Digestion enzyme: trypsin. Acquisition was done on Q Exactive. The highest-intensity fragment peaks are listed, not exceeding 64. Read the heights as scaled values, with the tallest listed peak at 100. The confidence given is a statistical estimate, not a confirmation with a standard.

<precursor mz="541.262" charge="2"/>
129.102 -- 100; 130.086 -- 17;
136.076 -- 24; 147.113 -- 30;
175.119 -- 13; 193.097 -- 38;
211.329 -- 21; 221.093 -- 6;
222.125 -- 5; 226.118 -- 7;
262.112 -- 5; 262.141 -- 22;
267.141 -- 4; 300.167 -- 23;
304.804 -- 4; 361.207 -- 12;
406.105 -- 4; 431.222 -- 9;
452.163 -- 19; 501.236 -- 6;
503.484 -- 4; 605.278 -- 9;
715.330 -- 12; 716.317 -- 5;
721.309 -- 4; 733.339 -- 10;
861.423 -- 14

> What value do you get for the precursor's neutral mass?
1080.509 Da [(m/z − 1.00728) × 2].

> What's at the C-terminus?
K, that is, lysine.

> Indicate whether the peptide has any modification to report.
Nope.

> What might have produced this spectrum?
GYKQEDVDK - 0.99

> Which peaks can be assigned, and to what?
- 129.102: y1-18
- 193.097: a2
- 147.113: y1
- 136.076: imm. Y
- 262.141: y2
- 130.086: y1-17
- 861.423: y7
- 361.207: y3
- 715.330: y6-18
- 733.339: y6
- 605.278: y5
- 431.222: y7^2+
- 221.093: b2
- 716.317: y6-17
- 721.309: b6

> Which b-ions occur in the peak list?
b2 and b6.

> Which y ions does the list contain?
y1, y2, y3, y5, y6 and y7.

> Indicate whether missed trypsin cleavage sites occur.
Cleavage did not occur after K3; the total is 1.

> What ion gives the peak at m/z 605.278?
m/z 605.278 = y5; the last 5 residues (EDVDK), charge 1+.